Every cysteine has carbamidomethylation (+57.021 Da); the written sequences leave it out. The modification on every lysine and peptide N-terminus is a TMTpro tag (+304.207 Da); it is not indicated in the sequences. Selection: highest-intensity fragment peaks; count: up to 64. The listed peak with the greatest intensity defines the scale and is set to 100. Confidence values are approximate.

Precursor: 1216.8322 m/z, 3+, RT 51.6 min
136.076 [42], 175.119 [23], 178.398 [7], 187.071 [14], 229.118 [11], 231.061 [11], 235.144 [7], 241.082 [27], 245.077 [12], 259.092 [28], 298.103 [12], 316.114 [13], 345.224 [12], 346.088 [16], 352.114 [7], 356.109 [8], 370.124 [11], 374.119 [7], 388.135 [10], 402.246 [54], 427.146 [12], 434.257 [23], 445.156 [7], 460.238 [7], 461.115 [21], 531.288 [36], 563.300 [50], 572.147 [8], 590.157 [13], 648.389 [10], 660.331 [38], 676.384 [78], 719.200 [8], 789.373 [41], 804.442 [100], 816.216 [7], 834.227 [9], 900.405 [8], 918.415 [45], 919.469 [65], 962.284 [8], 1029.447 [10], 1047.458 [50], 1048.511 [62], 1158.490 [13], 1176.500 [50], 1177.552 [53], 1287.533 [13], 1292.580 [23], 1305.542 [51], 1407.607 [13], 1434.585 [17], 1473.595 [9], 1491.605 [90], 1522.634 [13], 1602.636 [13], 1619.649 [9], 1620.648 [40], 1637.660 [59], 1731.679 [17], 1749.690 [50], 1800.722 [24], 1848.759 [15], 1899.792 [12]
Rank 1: EEIQDEEDDDDYVEEGEEEEEEEEGGLR (firm, 99%)
Calculated monoisotopic mass: 3647.4727 Da
Bond coverage: 26 of 27
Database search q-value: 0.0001
Observed mass: 3647.475 Da
Residues whose order the peaks leave open: G26-L27
What each peak is: y1 at 175.119, y3 at 345.224, y4 at 402.246, y5 at 531.288, y6 at 660.331, y7 at 789.373, y8 at 918.415, y9 at 1047.458, y10 at 1176.500, y11 at 1305.542, y12 at 1434.585, y13 at 1491.605, y14 at 1620.648, y15 at 1749.690, y16 at 1848.759, b1 at 434.257, b2 at 563.300, b3 at 676.384, b4 at 804.442, b5 at 919.469, b6 at 1048.511, b7 at 1177.552, b8 at 1292.580, b9 at 1407.607, b10 at 1522.634, b11 at 1637.660, b12 at 1800.722, b13 at 1899.792, y8-H2O at 900.405, y9-H2O at 1029.447, y10-H2O at 1158.490, y11-H2O at 1287.533, y13-H2O at 1473.595, y14-H2O at 1602.636, y15-H2O at 1731.679, b11-H2O at 1619.649, a3 at 648.389, internal EG at 187.071, internal VE at 229.118, internal DD at 231.061, internal EE-H2O at 241.082, internal DE at 245.077, internal EE at 259.092, internal EEG-H2O at 298.103, internal EEG at 316.114, internal DDD at 346.088, internal DEE-H2O at 356.109, internal EEE-H2O at 370.124, internal DEE at 374.119, internal EEE at 388.135, internal EEGE at 445.156, internal DDDD at 461.115, Imm-Y at 136.076

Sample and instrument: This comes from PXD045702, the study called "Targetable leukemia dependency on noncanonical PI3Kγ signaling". Species: Homo sapiens. The sample: extract: phosphopeptide enrichment (Fe-NTA). The proteins underwent trypsin digestion. Instrument and fragmentation method: Orbitrap Fusion Lumos, HCD.